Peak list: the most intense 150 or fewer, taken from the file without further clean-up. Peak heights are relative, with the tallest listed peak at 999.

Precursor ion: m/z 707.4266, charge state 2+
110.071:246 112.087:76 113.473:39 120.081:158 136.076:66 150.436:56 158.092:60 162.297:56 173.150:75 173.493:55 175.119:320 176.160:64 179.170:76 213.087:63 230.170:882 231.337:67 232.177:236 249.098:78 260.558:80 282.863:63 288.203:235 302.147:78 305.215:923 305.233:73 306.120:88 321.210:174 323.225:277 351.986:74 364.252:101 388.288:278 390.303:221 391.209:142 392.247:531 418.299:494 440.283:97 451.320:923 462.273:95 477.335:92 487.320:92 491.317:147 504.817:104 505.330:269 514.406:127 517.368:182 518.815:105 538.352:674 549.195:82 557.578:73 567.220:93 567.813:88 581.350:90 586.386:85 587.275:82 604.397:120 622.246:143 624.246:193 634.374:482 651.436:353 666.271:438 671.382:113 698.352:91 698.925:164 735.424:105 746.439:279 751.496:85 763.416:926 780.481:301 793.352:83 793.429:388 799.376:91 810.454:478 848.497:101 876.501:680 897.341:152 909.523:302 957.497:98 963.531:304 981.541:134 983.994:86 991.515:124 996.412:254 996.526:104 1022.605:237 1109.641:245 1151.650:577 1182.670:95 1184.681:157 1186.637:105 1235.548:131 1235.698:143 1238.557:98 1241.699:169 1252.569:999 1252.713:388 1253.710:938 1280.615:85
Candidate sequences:
  [TMTpro]-SLEELSK[TMTpro]: 99%
Mods: a TMTpro tag on the N-terminus and a TMTpro tag on K7; Chemical formula: C50[13C]14H110N10[15N]4O20; Theoretical neutral mass: 1412.8372 Da; Precursor mass error: +1.0 ppm; Explained intensity: 34%; Source protein: Calcium-transporting ATPase type 2C member 1 (Atp2c1, Q80XR2); Taxon: Mus musculus
Peaks accounted for: 305.215 whole tag, 364.252 a1, 392.247 b1, 451.320 y1, 477.335 a2, 487.320 b2-H2O, 505.330 b2, 538.352 y2, 634.374 b3, 651.436 y3, 735.424 a4, 763.416 b4, 780.481 y4, 876.501 b5, 909.523 y5, 963.531 b6, 1022.605 y6

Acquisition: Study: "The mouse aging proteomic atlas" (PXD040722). Organism(s): Mus musculus. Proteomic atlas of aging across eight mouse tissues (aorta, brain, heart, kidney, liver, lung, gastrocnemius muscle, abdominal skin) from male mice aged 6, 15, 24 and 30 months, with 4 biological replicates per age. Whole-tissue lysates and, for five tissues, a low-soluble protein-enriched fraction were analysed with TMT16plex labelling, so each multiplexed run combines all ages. Sample conditions: strain: C57BL/6J; genotype: wild type; mixed in run: ages 6, 15, 24 and 30 months. Enzymatic digestion was performed using trypsin. Analysis was carried out on Orbitrap Fusion Lumos.